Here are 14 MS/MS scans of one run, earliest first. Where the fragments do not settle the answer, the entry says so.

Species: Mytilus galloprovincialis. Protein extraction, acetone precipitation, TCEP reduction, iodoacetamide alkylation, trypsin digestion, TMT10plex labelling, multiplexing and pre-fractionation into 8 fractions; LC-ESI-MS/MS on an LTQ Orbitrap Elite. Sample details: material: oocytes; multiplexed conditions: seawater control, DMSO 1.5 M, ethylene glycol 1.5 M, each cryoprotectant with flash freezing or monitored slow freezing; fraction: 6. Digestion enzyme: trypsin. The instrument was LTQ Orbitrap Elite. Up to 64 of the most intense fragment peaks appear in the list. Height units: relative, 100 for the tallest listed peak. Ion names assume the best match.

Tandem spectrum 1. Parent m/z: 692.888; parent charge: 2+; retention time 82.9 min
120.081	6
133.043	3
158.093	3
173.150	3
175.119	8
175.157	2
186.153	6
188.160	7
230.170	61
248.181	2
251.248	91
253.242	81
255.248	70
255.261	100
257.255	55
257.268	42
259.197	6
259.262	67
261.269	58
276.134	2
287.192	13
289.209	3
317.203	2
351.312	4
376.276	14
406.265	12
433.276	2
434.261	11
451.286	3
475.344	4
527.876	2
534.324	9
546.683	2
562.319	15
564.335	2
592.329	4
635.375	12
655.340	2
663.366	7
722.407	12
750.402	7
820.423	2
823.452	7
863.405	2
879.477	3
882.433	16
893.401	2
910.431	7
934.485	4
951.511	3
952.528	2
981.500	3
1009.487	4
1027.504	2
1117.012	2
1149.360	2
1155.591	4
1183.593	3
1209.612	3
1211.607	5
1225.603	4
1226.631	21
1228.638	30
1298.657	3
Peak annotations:
m/z 376.276: y1
m/z 475.344: y2
m/z 635.375: y3
m/z 722.407: y4
m/z 823.452: y5
m/z 951.511: y6
m/z 287.192: b1
m/z 434.261: b2
m/z 562.319: b3
m/z 663.366: b4
m/z 750.402: b5
m/z 910.431: b6
m/z 934.485: y6-NH3
m/z 893.401: b6-NH3
m/z 259.197: a1
m/z 406.265: a2
m/z 534.324: a3
m/z 882.433: a6
m/z 120.081: F immonium
m/z 133.043: C(cam) immonium
m/z 230.170: intact tag
Best candidate: [TMT6plex]-GFQTSC[Carbamidomethyl]VK[TMT6plex], 99%
Calculated mass: 1383.7586 Da | Backbone bonds with an ion: 7 of 7 | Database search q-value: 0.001

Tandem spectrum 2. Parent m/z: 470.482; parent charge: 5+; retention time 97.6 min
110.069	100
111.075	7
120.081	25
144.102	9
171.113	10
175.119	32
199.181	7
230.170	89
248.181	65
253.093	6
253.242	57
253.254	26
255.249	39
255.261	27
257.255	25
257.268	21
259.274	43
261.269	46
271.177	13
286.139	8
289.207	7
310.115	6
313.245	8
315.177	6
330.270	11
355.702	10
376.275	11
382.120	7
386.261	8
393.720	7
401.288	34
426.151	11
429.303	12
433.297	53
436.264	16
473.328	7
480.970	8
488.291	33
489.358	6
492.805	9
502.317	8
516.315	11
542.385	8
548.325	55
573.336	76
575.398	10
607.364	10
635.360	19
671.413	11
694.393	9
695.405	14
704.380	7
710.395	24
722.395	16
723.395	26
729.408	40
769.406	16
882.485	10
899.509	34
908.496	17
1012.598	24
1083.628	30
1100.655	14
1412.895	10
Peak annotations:
m/z 175.119: y1
m/z 401.288: y3
m/z 516.315: y4
m/z 573.336: y5
m/z 710.395: y6
m/z 355.702: y6^2+
m/z 908.496: y8
m/z 729.408: b4
m/z 393.720: b5^2+
m/z 899.509: b6
m/z 1012.598: b7
m/z 1083.628: b8
m/z 480.970: b9^3+
m/z 271.177: y2-NH3
m/z 769.406: b5-NH3
m/z 882.485: b6-NH3
m/z 286.139: int. N[Deamidated]GL
m/z 310.115: int. HGD
m/z 542.385: int. LAK[TMT6plex]
m/z 230.170: intact tag
Best candidate: [TMT6plex]-LRDN[Deamidated]GLLAK[TMT6plex]PTHGDIIR, 95%
Calculated mass: 2347.3742 Da | Backbone bonds with an ion: 11 of 16 | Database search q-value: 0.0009

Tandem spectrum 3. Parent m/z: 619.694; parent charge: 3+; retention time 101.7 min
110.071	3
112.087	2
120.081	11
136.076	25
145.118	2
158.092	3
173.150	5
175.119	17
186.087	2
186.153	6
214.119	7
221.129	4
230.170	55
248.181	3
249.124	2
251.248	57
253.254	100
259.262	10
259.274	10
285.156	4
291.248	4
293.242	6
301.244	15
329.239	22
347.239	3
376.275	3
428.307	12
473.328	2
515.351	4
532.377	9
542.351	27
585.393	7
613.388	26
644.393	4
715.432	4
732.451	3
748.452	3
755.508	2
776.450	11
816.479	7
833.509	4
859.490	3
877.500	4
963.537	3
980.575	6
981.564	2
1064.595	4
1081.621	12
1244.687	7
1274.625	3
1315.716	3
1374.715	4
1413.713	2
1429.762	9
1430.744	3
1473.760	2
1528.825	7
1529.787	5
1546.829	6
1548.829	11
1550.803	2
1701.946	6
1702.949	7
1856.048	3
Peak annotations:
m/z 175.119: y1
m/z 532.377: y2
m/z 732.451: y4
m/z 833.509: y5
m/z 980.575: y6
m/z 1081.621: y7
m/z 1244.687: y8
m/z 1315.716: y9
m/z 1429.762: y10
m/z 1528.825: y11
m/z 329.239: b1
m/z 428.307: b2
m/z 542.351: b3
m/z 613.388: b4
m/z 776.450: b5
m/z 877.500: b6
m/z 158.092: y1-NH3
m/z 515.351: y2-NH3
m/z 644.393: y3-NH3
m/z 715.432: y4-NH3
m/z 816.479: y5-NH3
m/z 963.537: y6-NH3
m/z 1064.595: y7-NH3
m/z 859.490: b6-H2O
m/z 301.244: a1
m/z 585.393: a4
m/z 748.452: a5
m/z 186.087: int. NA
m/z 214.119: int. VN
m/z 221.129: int. TF-CO
m/z 249.124: int. TF
m/z 285.156: int. VNA
m/z 112.087: R-NH3 immonium
m/z 120.081: F immonium
m/z 136.076: Y immonium
m/z 230.170: intact tag
Best candidate: [TMT6plex]-VVNAYTFTAEK[TMT6plex]R, 75%

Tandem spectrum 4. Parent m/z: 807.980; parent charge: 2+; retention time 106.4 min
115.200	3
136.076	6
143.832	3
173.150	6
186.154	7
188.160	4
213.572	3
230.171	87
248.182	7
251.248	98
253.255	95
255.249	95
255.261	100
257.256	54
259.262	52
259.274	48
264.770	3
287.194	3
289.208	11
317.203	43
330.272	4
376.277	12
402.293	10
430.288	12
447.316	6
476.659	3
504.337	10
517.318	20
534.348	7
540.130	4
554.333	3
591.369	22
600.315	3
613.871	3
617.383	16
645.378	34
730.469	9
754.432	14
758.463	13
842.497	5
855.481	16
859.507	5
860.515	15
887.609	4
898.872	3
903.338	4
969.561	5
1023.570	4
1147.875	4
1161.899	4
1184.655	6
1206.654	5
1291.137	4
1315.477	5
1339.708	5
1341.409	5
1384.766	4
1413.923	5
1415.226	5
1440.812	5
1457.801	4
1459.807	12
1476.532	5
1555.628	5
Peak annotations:
m/z 376.277: y1
m/z 447.316: y2
m/z 504.337: y3
m/z 591.369: y4
m/z 754.432: y5
m/z 855.481: y6
m/z 317.203: b1
m/z 430.288: b2
m/z 517.318: b3
m/z 645.378: b4
m/z 758.463: b5
m/z 859.507: b6
m/z 289.208: a1
m/z 402.293: a2
m/z 617.383: a4
m/z 730.469: a5
m/z 136.076: Y immonium
m/z 230.171: intact tag
m/z 860.515: b6 iso1
Best candidate: [TMT6plex]-SLSQLTYSGAK[TMT6plex] via the M+2 peak, 90%
Calculated mass: 1611.9238 Da | Backbone bonds with an ion: 10 of 10

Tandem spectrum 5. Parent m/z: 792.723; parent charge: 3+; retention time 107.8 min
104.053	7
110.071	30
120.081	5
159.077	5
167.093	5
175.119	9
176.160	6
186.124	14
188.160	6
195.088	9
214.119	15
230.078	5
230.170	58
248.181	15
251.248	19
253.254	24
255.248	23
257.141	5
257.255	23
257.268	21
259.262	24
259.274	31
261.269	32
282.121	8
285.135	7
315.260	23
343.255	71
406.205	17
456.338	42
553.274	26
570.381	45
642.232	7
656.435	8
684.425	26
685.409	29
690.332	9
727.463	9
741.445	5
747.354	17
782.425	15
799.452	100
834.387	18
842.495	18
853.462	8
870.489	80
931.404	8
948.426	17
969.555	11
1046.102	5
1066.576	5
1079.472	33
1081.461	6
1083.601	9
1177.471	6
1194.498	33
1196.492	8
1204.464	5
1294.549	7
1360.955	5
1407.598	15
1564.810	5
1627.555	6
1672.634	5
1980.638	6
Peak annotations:
m/z 175.119: y1
m/z 406.205: y4
m/z 553.274: y5
m/z 690.332: y6
m/z 747.354: y7
m/z 834.387: y8
m/z 948.426: y9
m/z 1079.472: y10
m/z 1194.498: y11
m/z 1407.598: y13
m/z 343.255: b1
m/z 456.338: b2
m/z 570.381: b3
m/z 684.425: b4
m/z 799.452: b5
m/z 870.489: b6
m/z 969.555: b7
m/z 1083.601: b8
m/z 931.404: y9-NH3
m/z 1177.471: y11-NH3
m/z 782.425: b5-NH3
m/z 853.462: b6-NH3
m/z 1066.576: b8-NH3
m/z 315.260: a1
m/z 656.435: a4
m/z 842.495: a6
m/z 167.093: int. GH-CO
m/z 186.124: int. VN-CO
m/z 195.088: int. GH
m/z 214.119: int. VN
m/z 230.078: int. NN[Deamidated]
m/z 257.141: int. HF-CO
m/z 282.121: int. SGH
m/z 285.135: int. HF
m/z 104.053: M immonium
m/z 110.071: H immonium
m/z 120.081: F immonium
m/z 230.170: intact tag
Best candidate: [TMT6plex]-IINNN[Deamidated]AVNVDMNSGHFSGSR, 60%; or [TMT6plex]-IINN[Deamidated]NAVNVDMNSGHFSGSR, 35%
The peaks do not settle the modification site.

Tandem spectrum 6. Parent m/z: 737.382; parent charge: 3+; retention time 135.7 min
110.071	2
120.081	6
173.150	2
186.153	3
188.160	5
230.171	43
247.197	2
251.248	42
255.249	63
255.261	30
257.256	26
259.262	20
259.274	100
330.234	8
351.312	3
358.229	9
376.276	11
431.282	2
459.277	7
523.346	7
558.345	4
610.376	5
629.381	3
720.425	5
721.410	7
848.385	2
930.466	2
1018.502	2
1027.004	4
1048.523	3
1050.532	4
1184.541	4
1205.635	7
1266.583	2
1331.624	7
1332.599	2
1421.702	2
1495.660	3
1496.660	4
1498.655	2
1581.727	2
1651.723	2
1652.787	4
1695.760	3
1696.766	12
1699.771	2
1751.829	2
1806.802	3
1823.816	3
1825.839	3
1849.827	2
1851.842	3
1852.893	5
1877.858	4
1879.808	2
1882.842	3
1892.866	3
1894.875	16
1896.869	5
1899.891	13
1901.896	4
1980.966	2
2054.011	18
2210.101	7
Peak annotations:
m/z 376.276: y1
m/z 523.346: y2
m/z 610.376: y3
m/z 1652.787: y12
m/z 1852.893: y14
m/z 358.229: b1
m/z 459.277: b2
m/z 558.345: b3
m/z 629.381: b4
m/z 720.425: y4-H2O
m/z 721.410: y4-NH3
m/z 330.234: a1
m/z 431.282: a2
m/z 120.081: F immonium
m/z 230.171: intact tag
Best candidate: [TMT6plex]-QTVAC[Carbamidomethyl]SEGQFLQSFK[TMT6plex] and a sodium ion in place of a proton (+21.982 Da), position not fixed by the fragments, 75%

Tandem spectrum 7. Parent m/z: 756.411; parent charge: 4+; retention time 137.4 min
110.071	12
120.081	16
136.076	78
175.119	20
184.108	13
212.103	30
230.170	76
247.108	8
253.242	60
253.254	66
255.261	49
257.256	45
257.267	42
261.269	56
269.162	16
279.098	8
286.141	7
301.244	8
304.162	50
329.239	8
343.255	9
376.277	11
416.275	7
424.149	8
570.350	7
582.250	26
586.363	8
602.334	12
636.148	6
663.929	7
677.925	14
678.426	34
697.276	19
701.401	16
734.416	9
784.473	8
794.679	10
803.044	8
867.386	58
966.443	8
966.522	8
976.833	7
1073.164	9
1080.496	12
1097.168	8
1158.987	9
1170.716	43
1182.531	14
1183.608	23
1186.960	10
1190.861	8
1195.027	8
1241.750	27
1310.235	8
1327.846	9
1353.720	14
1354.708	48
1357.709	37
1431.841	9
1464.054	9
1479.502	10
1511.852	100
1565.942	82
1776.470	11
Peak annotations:
m/z 175.119: y1
m/z 304.162: y2
m/z 582.250: y4
m/z 697.276: y5
m/z 867.386: y7
m/z 966.443: y8
m/z 1080.496: y9
m/z 1170.716: b8
m/z 1241.750: b9
m/z 677.925: b10^2+
m/z 1565.942: b12
m/z 286.141: int. GLD
m/z 120.081: F immonium
m/z 136.076: Y immonium
m/z 230.170: intact tag
Best candidate: ILFRPK[TMT6plex]ADALPNIYTNVGLDYDER, 90%
Calculated mass: 3021.6127 Da | Backbone bonds with an ion: 11 of 23 | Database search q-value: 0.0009

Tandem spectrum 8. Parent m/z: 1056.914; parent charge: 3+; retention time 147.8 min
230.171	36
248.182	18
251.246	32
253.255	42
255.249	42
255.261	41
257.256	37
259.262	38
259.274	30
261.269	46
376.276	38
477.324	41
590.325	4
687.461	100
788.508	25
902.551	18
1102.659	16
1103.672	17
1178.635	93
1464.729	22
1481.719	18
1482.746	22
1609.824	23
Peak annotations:
m/z 376.276: y1
m/z 477.324: y2
m/z 687.461: y4
m/z 788.508: y5
m/z 902.551: y6
m/z 1102.659: y8
m/z 1178.635: b9
m/z 1464.729: b12-NH3
m/z 230.171: intact tag
m/z 1103.672: y8 iso1
Best candidate: [TMT6plex]-RVTGSVSFDSTN[Deamidated]GVQSTISLNTPLTK[TMT6plex], 80%; or [TMT6plex]-RVTGSVSFDSTNGVQSTISLNTPLTK[TMT6plex] via the M+1 peak, 10%
Either deamidation, or the instrument picked a heavier isotope.

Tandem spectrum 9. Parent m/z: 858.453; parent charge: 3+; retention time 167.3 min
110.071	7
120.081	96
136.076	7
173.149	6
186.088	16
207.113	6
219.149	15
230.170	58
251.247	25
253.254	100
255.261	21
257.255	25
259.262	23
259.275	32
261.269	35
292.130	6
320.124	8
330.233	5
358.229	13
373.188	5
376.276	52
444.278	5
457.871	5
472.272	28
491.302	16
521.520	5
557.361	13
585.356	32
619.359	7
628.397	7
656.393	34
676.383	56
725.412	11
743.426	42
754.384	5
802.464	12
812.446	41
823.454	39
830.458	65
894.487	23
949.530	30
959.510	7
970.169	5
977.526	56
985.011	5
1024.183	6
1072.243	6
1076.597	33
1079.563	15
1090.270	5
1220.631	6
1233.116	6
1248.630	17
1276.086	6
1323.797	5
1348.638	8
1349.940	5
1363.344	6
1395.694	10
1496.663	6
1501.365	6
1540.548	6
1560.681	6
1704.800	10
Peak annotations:
m/z 376.276: y1
m/z 491.302: y2
m/z 619.359: y3
m/z 676.383: y4
m/z 823.454: y5
m/z 894.487: y6
m/z 1079.563: y8
m/z 358.229: b1
m/z 472.272: b2
m/z 585.356: b3
m/z 656.393: b4
m/z 743.426: b5
m/z 830.458: b6
m/z 977.526: b7
m/z 1076.597: b8
m/z 725.412: b5-H2O
m/z 812.446: b6-H2O
m/z 959.510: b7-H2O
m/z 330.233: a1
m/z 444.278: a2
m/z 557.361: a3
m/z 628.397: a4
m/z 802.464: a6
m/z 949.530: a7
m/z 186.088: int. NA
m/z 320.124: int. N[Deamidated]GF
m/z 120.081: F immonium
m/z 230.170: intact tag
Best candidate: [TMT6plex]-QNLASSFVN[Deamidated]GFVNAAFGQDK[TMT6plex], 90%
Calculated mass: 2572.3327 Da | Backbone bonds with an ion: 15 of 19

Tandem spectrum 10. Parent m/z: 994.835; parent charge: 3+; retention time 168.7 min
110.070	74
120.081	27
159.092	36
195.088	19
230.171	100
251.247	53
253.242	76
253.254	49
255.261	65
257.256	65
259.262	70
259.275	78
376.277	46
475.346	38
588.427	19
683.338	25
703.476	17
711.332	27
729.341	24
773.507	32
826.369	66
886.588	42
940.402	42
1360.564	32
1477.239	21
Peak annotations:
m/z 376.277: y1
m/z 475.346: y2
m/z 588.427: y3
m/z 773.507: y5
m/z 886.588: y6
m/z 711.332: b4
m/z 940.402: b6
m/z 1360.564: b10
m/z 683.338: a4
m/z 195.088: int. GH
m/z 110.070: H immonium
m/z 120.081: F immonium
m/z 159.092: W immonium
m/z 230.171: intact tag
Best candidate: [TMT6plex]-YGTC[Carbamidomethyl]N[Deamidated]NFASDWQDGHLLANLVK[TMT6plex], 80%; or [TMT6plex]-YGTC[Carbamidomethyl]NN[Deamidated]FASDWQDGHLLANLVK[TMT6plex], 5%
The peaks do not settle the modification site.

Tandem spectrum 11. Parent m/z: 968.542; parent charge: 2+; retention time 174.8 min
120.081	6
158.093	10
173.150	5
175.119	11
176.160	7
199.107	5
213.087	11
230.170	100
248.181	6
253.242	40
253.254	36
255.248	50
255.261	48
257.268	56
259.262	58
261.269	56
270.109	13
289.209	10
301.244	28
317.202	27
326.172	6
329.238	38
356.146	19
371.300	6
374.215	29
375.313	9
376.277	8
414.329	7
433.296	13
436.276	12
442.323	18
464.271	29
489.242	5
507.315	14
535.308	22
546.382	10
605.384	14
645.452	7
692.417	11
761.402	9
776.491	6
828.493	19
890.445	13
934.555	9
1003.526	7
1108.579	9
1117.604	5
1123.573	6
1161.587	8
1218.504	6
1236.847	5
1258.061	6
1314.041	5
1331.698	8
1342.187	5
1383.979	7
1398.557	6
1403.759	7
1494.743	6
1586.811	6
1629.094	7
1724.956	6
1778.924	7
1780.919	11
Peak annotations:
m/z 175.119: y1
m/z 374.215: y3
m/z 489.242: y4
m/z 828.493: y7
m/z 1331.698: y12
m/z 329.238: b1
m/z 442.323: b2
m/z 605.384: b3
m/z 692.417: b4
m/z 1108.579: b8
m/z 158.093: y1-NH3
m/z 301.244: a1
m/z 414.329: a2
m/z 270.109: int. GPD
m/z 326.172: int. PDI
m/z 120.081: F immonium
m/z 230.170: intact tag
Best candidate: [TMT6plex]-VIYSFGPDIILN[Deamidated]QAR, 98%
Calculated mass: 1935.0669 Da | Backbone bonds with an ion: 8 of 14 | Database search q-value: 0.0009

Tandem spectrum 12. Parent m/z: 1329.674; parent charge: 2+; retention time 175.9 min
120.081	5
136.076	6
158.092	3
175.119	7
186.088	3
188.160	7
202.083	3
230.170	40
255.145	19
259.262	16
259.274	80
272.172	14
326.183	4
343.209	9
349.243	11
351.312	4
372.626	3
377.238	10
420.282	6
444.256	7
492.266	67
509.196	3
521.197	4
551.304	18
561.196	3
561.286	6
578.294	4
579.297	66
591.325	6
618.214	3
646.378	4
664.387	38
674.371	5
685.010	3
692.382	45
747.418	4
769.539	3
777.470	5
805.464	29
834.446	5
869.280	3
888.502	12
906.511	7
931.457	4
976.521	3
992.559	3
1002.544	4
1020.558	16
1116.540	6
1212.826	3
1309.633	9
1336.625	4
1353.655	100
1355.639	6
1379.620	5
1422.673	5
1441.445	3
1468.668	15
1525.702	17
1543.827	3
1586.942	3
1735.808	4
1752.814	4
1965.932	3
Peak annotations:
m/z 175.119: y1
m/z 272.172: y2
m/z 343.209: y3
m/z 444.256: y4
m/z 591.325: y5
m/z 747.418: y7
m/z 834.446: y8
m/z 1353.655: y13
m/z 1468.668: y14
m/z 1525.702: y15
m/z 377.238: b1
m/z 492.266: b2
m/z 579.297: b3
m/z 692.382: b4
m/z 805.464: b5
m/z 906.511: b6
m/z 1020.558: b7
m/z 158.092: y1-NH3
m/z 255.145: y2-NH3
m/z 326.183: y3-NH3
m/z 931.457: y9-NH3
m/z 1116.540: y11-NH3
m/z 1336.625: y13-NH3
m/z 1735.808: y17-NH3
m/z 561.286: b3-H2O
m/z 674.371: b4-H2O
m/z 888.502: b6-H2O
m/z 1002.544: b7-H2O
m/z 349.243: a1
m/z 551.304: a3
m/z 664.387: a4
m/z 777.470: a5
m/z 992.559: a7
m/z 186.088: int. NA
m/z 202.083: int. NS
m/z 120.081: F immonium
m/z 136.076: Y immonium
m/z 230.170: intact tag
Best candidate: [TMT6plex]-FDSILTNIGN[Deamidated]GYNANSGVFTAPR, 99%
Calculated mass: 2657.3288 Da | Backbone bonds with an ion: 17 of 22 | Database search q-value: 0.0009

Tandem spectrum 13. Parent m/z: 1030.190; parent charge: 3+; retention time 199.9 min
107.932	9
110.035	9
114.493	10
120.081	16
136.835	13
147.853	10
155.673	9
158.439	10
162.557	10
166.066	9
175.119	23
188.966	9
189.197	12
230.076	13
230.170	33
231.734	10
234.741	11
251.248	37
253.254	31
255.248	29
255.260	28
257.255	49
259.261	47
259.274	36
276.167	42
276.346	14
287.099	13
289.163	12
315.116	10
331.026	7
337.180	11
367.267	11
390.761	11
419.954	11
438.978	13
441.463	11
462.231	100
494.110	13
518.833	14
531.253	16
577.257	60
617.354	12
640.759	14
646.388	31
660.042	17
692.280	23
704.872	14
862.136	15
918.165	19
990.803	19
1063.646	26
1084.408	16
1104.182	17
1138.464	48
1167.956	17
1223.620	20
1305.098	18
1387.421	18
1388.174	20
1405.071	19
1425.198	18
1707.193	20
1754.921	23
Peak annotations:
m/z 175.119: y1
m/z 276.167: y2
m/z 462.231: y4
m/z 577.257: y5
m/z 692.280: y6
m/z 1138.464: y10
m/z 1063.646: b5
m/z 646.388: b7^2+
m/z 287.099: int. NDG
m/z 120.081: F immonium
m/z 230.170: intact tag
Best candidate: [TMT6plex]-K[TMT6plex]DFTLLDINDGFLSLMDDN[Deamidated]GETR, 90%
Calculated mass: 3087.5476 Da | Backbone bonds with an ion: 8 of 22 | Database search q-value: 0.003

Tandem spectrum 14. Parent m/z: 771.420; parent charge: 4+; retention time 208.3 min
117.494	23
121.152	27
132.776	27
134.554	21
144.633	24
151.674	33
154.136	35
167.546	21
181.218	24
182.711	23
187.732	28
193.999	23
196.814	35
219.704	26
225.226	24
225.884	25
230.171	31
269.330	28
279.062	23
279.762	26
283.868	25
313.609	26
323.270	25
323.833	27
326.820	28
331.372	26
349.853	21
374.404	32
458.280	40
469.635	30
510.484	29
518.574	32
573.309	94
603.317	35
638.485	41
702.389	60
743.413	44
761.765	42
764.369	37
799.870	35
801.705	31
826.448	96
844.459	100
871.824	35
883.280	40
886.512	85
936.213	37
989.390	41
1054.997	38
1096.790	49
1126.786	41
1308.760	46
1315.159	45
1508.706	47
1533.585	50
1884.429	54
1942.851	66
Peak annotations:
m/z 603.317: y6
m/z 702.389: y7
m/z 886.512: y9
m/z 458.280: b2
m/z 573.309: b3
m/z 743.413: b5
m/z 844.459: b6
m/z 826.448: b6-H2O
m/z 230.171: intact tag
Best candidate: [TMT6plex]-LDN[Deamidated]GLTVASLENNSPISQIALVVNAGSR, 90%
Calculated mass: 3081.6509 Da | Backbone bonds with an ion: 7 of 27 | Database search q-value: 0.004